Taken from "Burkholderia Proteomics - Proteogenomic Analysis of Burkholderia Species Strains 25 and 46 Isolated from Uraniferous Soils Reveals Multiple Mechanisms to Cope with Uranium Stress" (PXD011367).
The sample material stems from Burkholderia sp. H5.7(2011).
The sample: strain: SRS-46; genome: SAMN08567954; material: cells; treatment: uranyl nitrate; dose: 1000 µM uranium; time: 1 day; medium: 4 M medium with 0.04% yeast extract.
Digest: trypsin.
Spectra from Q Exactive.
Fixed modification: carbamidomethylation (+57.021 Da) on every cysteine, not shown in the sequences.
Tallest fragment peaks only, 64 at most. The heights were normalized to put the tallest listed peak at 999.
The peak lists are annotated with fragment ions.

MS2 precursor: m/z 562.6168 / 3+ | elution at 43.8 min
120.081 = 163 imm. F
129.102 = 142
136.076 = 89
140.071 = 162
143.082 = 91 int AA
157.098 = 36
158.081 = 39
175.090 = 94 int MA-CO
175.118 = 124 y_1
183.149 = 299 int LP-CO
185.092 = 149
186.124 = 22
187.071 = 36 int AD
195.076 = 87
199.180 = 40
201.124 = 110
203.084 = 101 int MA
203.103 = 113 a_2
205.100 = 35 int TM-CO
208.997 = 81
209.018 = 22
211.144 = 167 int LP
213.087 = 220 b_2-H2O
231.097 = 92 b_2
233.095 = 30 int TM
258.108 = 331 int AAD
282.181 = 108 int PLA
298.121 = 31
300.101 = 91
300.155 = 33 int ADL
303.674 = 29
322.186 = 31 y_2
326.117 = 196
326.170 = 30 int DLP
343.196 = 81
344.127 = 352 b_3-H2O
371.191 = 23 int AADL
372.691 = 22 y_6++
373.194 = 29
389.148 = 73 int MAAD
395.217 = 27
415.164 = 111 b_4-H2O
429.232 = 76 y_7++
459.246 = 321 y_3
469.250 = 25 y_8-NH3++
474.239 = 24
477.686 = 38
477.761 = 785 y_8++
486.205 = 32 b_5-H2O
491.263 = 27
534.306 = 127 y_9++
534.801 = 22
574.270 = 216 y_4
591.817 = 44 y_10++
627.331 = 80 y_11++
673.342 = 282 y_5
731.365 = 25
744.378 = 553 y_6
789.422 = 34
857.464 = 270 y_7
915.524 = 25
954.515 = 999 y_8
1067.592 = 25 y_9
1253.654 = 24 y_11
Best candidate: ETMAADLPLAVDHFR - 99%
Modified residues: none | Molecular formula: C74H116N20O23S | Theoretical neutral mass: 1684.8243 Da | Share of listed intensity explained: 80% | Bond coverage: 12 of 14 | Observed mass: 1684.829 Da | Order not shown by the fragments: E1-T2, M3-A4